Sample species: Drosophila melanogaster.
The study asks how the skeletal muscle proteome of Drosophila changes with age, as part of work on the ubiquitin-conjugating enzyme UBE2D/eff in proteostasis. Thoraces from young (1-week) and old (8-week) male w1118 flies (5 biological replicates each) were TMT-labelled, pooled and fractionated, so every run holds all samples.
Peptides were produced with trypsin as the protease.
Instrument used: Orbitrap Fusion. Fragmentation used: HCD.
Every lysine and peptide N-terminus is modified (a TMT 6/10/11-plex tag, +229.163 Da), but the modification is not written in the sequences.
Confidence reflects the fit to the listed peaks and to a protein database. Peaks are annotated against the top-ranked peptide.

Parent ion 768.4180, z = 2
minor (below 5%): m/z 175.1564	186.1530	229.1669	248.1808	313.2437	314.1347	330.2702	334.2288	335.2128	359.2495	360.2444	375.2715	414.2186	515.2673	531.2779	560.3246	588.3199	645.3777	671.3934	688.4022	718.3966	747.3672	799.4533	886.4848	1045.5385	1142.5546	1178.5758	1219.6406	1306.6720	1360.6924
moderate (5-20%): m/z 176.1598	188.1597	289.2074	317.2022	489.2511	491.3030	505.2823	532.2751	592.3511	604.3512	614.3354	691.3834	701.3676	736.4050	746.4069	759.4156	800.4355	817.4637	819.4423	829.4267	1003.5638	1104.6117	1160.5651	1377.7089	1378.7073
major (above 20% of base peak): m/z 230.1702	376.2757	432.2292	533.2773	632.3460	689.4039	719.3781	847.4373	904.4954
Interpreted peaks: y(1) +K = 376.2757; y(2) +D = 491.3030; y(3) +T = 592.3511; y(4) +P = 689.4039; y(5) +Q = 817.4637; y(6) +S = 904.4954; y(7) +V = 1003.5638; y(8) +T = 1104.6117; y(9) +D = 1219.6406; b(1) +S = 317.2022; b(2) +D = 432.2292; b(3) +T = 533.2773; b(4) +V = 632.3460; b(5) +S = 719.3781; b(6) +Q = 847.4373; b(8) +PT = 1045.5385; b(9) +D = 1160.5651; y(1)-17 = 359.2495; y(4)-18 = 671.3934; y(5)-18 = 799.4533; y(5)-17 = 800.4355; y(6)-18 = 886.4848; b(2)-18 = 414.2186; b(3)-18 = 515.2673; b(4)-18 = 614.3354; b(5)-18 = 701.3676; b(6)-18 = 829.4267; b(9)-18 = 1142.5546; a(1) = 289.2074; a(3) = 505.2823; a(4) = 604.3512; a(5) = 691.3834; a(6) = 819.4423; precursor-18^2+ = 759.4156; internal PTD = 314.1347; whole tag = 230.1702
Rank 1: SDTVSQPTDK - confident
PTMs: only the fixed ones
Chemical formula: C59[13C]8H112N14[15N]2O24
Calculated mass: 1534.8244 Da
Precursor mass error: -2.0 ppm
Share of listed intensity explained: 86%
Backbone bonds with an ion: 9 of 9
Species: Drosophila melanogaster